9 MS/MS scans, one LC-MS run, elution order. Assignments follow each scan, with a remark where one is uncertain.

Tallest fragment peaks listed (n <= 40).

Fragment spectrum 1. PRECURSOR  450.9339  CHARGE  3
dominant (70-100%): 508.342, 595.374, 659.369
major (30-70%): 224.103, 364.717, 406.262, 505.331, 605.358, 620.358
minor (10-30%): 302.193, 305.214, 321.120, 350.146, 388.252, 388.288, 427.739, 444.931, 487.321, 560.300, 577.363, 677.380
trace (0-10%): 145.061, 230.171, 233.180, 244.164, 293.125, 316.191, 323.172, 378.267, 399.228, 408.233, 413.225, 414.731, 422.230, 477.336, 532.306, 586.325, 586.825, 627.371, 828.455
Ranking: {"[TMTpro]-TVDGPS[Dehydrated]GK[TMTpro]": "toss-up, 60%", "[TMTpro]-TVD[Dehydrated]GPSGK[TMTpro]": "long shot, 10%"}
Interpreted peaks (first sequence):
508.342,y2
659.369,b4-H2O
406.262,b1
505.331,b2
224.103,int(GPS[Dehydrated])
620.358,b3
444.931,precursor-H2O 3+
677.380,b4
305.214,cleaved tag
577.363,y3
487.321,b2-H2O
477.336,a2
414.731,y6-H2O 2+
828.455,y6-H2O
378.267,a1

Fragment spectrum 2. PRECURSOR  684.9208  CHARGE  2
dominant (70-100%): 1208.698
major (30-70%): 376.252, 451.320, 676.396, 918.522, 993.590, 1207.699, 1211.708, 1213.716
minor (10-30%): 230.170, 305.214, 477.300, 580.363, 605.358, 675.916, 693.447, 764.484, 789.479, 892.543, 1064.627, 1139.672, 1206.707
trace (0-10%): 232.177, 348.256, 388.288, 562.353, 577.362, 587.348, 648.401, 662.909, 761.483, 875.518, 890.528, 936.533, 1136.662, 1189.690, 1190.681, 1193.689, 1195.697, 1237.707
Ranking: {"[TMTpro]-ATQALEK[TMTpro]": "near certain, 99%"}
Molecular formula: C48[13C]14H107N11[15N]4O18 | Share of listed intensity explained: 49% | Source protein: Dynein light chain 1, cytoplasmic (Dynll1, P63168) | Residues: 25-31 | Specificity: one end was not made by the enzyme
Interpreted peaks:
676.396,b4
918.522,b6
993.590,y6
376.252,b1
451.320,y1
789.479,b5
764.484,y4
580.363,y2
693.447,y3
605.358,b3
675.916,precursor-H2O 2+
477.300,b2
892.543,y5
305.214,cleaved tag
348.256,a1
648.401,a4
875.518,y5-NH3
761.483,a5
890.528,a6
577.362,a3
587.348,b3-H2O
562.353,y2-H2O

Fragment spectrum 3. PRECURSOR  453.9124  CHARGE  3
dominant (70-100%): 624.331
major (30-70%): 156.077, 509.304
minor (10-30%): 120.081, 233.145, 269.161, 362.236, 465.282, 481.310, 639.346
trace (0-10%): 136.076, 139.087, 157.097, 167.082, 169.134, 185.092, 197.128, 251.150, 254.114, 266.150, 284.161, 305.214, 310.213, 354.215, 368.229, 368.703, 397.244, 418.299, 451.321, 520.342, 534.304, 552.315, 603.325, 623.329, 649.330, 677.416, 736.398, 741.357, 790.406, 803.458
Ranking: {"[TMTpro]-GFDPSSPVLH": "near certain, 99%"}
Molecular formula: C56[13C]7H95N13[15N]2O18 | Share of listed intensity explained: 88% | Source protein: Syntaxin-binding protein 1 (Stxbp1, O08599) | Residues: 236-245 | Specificity: one end was not made by the enzyme
Interpreted peaks:
624.331,b3
156.077,y1
509.304,b2
362.236,b1
269.161,y2
120.081,immonium F
465.282,y4
481.310,a2
639.346,y6
233.145,y4 2+
552.315,y5
167.082,int(PS-H2O)
197.128,int(PV)
157.097,int(PS-CO)
169.134,int(PV-CO)
185.092,int(PS)
368.703,y7 2+
736.398,y7
790.406,b5-H2O
284.161,int(SPV)
534.304,y5-H2O
310.213,int(PVL)
251.150,y2-H2O
368.229,y3
397.244,int(SPVL)
305.214,cleaved tag
266.150,int(SPV-H2O)

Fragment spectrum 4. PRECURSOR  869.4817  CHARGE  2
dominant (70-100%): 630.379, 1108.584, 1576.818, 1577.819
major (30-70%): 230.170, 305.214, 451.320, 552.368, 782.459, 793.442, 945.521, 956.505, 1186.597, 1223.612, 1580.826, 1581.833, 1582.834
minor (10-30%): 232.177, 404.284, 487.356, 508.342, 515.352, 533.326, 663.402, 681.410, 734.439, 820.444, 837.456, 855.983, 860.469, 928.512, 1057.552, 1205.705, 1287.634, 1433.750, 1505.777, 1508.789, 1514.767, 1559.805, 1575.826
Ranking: {"[TMTpro]-PIDYYTETK[TMTpro]": "near certain, 99%"}
Molecular formula: C68[13C]14H126N12[15N]4O24 | Share of listed intensity explained: 54% | Source protein: Sterol-4-alpha-carboxylate 3-dehydrogenase, decarboxylating (Nsdhl, Q9R1J0) | Residues: 157-165
Interpreted peaks:
630.379,b3
1108.584,y6
451.320,y1
956.505,b5
793.442,b4
1223.612,y7
305.214,cleaved tag
945.521,y5
782.459,y4
552.368,y2
1186.597,b7
515.352,b2
681.410,y3
487.356,a2
1057.552,b6
860.469,precursor-H2O 2+
928.512,a5
1287.634,b8
663.402,y3-H2O

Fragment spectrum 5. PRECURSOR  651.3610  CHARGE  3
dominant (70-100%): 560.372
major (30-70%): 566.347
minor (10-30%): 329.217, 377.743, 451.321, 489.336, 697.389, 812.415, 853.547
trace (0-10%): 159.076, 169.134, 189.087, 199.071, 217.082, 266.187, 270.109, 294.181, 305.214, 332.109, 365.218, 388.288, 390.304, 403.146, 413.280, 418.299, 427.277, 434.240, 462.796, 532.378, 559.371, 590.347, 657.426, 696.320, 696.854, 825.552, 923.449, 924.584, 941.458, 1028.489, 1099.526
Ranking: {"[TMTpro]-IAAPPVASEDMDK[TMTpro]": "near certain, 99%"}
Molecular formula: C73[13C]14H144N16[15N]4O27S | Share of listed intensity explained: 79% | Source protein: DmX-like protein 2 (Dmxl2, Q8BPN8) | Residues: 2397-2409 | Specificity: one end was not made by the enzyme
Interpreted peaks:
560.372,b3
566.347,y2
812.415,y4
451.321,y1
697.389,y3
489.336,b2
853.547,b6
1028.489,y6
365.218,int(APPV)
924.584,b7
418.299,b1
1099.526,y7
332.109,int(SED)
294.181,int(PPV)
941.458,y5
657.426,b4
217.082,int(SE)
403.146,int(ASED)
696.854,y10 2+
305.214,cleaved tag
390.304,a1
532.378,a3
189.087,int(SE-CO)
825.552,a6
923.449,y5-H2O
199.071,int(SE-H2O)
159.076,int(AS)

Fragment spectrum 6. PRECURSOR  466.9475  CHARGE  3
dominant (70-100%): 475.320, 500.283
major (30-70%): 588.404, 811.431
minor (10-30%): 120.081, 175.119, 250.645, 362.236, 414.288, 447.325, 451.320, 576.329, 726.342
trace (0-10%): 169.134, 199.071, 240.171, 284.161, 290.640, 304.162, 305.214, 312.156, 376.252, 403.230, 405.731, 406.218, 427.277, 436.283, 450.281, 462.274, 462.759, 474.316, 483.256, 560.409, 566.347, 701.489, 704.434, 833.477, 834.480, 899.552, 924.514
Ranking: {"[TMTpro]-GLLLT[Dehydrated]DPVER": "toss-up, 60%", "[TMTpro]-GLLLTD[Dehydrated]PVER": "long shot, 30%"}
Source protein: Golgin subfamily A member 7B (GOLGA7B, Q9D428) | Residues: 118-127
Interpreted peaks (first sequence):
500.283,y4
475.320,b2
811.431,y7
588.404,b3
362.236,b1
447.325,a2
175.119,y1
250.645,y4 2+
406.218,y7 2+
403.230,y3
924.514,y8
560.409,a3
312.156,int(LT[Dehydrated]D)
304.162,y2
899.552,b6
483.256,y4-NH3
462.759,y8 2+
701.489,b4
305.214,cleaved tag
199.071,int(T[Dehydrated]D)

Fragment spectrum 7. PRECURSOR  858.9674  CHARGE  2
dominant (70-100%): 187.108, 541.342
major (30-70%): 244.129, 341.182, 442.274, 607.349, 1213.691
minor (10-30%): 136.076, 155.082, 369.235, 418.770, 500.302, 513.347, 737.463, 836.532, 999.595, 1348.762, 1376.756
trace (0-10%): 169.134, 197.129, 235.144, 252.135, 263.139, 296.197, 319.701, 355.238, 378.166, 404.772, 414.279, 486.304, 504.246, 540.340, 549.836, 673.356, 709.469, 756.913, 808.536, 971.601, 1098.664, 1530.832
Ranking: {"[TMTpro]-HVPVVYVDYPGPA": "near certain, 99%"}
Molecular formula: C76[13C]7H122N16[15N]2O21 | Share of listed intensity explained: 90% | Source protein: Cytoplasmic dynein 1 heavy chain 1 (Dync1h1, Q9JHU4) | Residues: 2728-2740 | Specificity: one end was not made by the enzyme
Interpreted peaks:
187.108,y2
541.342,b2
341.182,y4
442.274,b1
1213.691,b8
607.349,b8 2+
244.129,y3
836.532,b5
1376.756,b9
737.463,b4
500.302,b6 2+
155.082,int(PG)
999.595,b6
136.076,immonium Y
1348.762,a9
513.347,a2
1098.664,b7
414.279,a1
504.246,y5
673.356,int(PVVYVD)
296.197,int(VPV)
169.134,int(VP-CO)
197.129,int(VP)
378.166,int(YVD)
709.469,a4
549.836,b7 2+
235.144,int(VY-CO)
756.913,b11-H2O 2+
263.139,int(VY)
808.536,a5
971.601,a6
252.135,int(PGP)
1530.832,b11

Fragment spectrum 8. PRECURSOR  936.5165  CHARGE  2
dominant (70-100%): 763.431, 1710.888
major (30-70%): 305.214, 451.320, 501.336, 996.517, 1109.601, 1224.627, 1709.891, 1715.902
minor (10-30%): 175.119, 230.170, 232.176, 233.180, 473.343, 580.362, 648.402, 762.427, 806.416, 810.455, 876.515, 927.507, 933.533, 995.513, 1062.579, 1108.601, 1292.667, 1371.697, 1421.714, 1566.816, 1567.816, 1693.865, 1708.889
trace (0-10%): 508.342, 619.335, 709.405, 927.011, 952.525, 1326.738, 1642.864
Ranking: {"[TMTpro]-PVFDLGETEEK[TMTpro]": "near certain, 99%"}
Molecular formula: C72[13C]14H136N14[15N]4O27 | Share of listed intensity explained: 56% | Source protein: MAP kinase-activating death domain protein (Madd, Q80U28) | Residues: 1144-1154
Interpreted peaks:
763.431,b4
1109.601,y7
996.517,y6
451.320,y1
305.214,cleaved tag
501.336,b2
1224.627,y8
810.455,y4
1371.697,y9
1062.579,b7
648.402,b3
876.515,b5
580.362,y2
1421.714,b10
473.343,a2
1292.667,b9
927.507,precursor-H2O 2+
933.533,b6
709.405,y3

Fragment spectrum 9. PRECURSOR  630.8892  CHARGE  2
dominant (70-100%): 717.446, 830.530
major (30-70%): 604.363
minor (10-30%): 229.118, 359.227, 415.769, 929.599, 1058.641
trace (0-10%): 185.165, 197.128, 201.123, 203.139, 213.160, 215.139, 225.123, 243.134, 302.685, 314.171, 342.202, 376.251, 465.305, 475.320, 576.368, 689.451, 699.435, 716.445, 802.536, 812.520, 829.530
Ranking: {"[TMTpro]-AVELLVELA": "near certain, 99%"}
Molecular formula: C52[13C]7H102N10[15N]2O17 | Share of listed intensity explained: 90% | Source protein: V-type proton ATPase subunit D (Atp6v1d, P57746) | Residues: 141-149 | Specificity: one end was not made by the enzyme
Interpreted peaks:
717.446,b4
830.530,b5
604.363,b3
1058.641,b7
929.599,b6
229.118,int(VE)
203.139,y2
475.320,b2
215.139,int(EL-CO)
376.251,b1
185.165,int(LV-CO)
802.536,a5
342.202,int(VEL)
225.123,int(EL-H2O)
812.520,b5-H2O
689.451,a4
213.160,int(LV)
201.123,int(VE-CO)
243.134,int(EL)
314.171,y3-H2O
576.368,a3
699.435,b4-H2O

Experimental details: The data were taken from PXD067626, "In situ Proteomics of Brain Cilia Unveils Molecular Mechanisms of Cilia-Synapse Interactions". The sample derives from Mus musculus. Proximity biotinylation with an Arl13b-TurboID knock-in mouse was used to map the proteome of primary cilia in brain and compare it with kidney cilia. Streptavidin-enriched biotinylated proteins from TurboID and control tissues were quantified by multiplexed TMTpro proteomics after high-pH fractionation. Sample details: extract: streptavidin-enriched biotinylated proteins; fraction: fraction 5. The proteins were cleaved with trypsin. For these spectra the fragmentation method was HCD.